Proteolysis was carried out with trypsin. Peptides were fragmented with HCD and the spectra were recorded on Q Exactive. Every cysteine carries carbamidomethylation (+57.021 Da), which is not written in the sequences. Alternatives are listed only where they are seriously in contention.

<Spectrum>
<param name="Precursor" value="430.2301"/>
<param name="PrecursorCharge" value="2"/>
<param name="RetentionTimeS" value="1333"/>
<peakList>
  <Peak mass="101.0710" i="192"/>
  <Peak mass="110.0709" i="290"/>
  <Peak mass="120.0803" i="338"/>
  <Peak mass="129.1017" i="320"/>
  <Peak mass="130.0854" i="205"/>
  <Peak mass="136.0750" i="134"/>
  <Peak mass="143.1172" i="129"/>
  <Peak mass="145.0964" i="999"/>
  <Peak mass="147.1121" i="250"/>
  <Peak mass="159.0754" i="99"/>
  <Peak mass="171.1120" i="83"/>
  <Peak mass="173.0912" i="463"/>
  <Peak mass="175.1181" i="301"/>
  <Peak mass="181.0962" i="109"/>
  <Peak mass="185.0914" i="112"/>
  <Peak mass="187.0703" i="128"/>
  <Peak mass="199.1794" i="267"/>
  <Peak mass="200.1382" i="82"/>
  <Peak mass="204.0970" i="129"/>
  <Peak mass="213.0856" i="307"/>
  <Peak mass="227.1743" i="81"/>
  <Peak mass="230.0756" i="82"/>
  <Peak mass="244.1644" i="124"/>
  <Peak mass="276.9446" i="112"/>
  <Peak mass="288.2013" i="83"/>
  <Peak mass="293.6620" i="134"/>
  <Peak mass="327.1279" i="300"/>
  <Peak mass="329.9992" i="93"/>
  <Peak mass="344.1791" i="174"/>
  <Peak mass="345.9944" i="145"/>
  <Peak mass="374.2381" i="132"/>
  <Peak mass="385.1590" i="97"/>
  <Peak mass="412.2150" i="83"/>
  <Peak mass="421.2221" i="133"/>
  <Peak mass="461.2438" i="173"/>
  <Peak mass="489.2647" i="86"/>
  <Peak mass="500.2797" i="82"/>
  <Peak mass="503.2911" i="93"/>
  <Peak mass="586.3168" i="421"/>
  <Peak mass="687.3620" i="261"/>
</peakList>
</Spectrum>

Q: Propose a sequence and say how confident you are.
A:
#1 TATPDNLK [99%]

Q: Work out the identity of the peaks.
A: 129.1017 is y1-H2O, 130.0854 is y1-NH3, 145.0964 is a2, 147.1121 is y1, 173.0912 is b2, 293.6620 is y5^2, 327.1279 is internal PDN, 374.2381 is y3, 421.2221 is prec-H2O^2, 489.2647 is y4, 586.3168 is y5, 687.3620 is y6

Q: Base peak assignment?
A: m/z 145.0964 represents a2, namely the first 2 residues (TA), charge 1+, minus CO.

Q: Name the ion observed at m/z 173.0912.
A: m/z 173.0912, ion b2, the first 2 residues (TA), charge 1+.

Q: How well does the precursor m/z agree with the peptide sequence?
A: Theoretical m/z 430.2296; mass error +1.1 ppm.